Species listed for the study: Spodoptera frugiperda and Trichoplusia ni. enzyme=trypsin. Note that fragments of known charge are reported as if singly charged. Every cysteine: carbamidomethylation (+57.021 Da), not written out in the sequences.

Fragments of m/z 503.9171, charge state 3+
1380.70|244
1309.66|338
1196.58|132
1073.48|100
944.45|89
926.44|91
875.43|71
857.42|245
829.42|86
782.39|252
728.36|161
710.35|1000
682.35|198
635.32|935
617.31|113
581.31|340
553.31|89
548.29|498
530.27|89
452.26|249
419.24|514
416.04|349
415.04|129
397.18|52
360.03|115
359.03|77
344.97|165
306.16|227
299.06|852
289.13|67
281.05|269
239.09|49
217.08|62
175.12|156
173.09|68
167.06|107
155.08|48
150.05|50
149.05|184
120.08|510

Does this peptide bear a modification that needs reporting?
Modifications to report: none.

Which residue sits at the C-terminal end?
Arginine (R).

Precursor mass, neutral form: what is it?
It is 1508.729 Da, since (m/z − 1.00728) × 3 gives that value.

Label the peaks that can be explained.
175.12,y1
306.16,y2
419.24,y3
548.29,y4
635.32,y5
782.39,y6
1196.58,y9
1309.66,y10
1380.70,y11
728.36,b6
875.43,b7
289.13,y2-NH3
530.27,y4-H2O
617.31,y5-H2O
452.26,b4-H2O
581.31,b5-H2O
710.35,b6-H2O
857.42,b7-H2O
944.45,b8-H2O
1073.48,b9-H2O
173.09,a2
217.08,int(SE)
120.08,F immonium

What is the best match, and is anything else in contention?
EALREEFSELMR (prob. 99%)

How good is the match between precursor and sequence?
The error is +0.1 ppm, given a calculated m/z of 503.9171.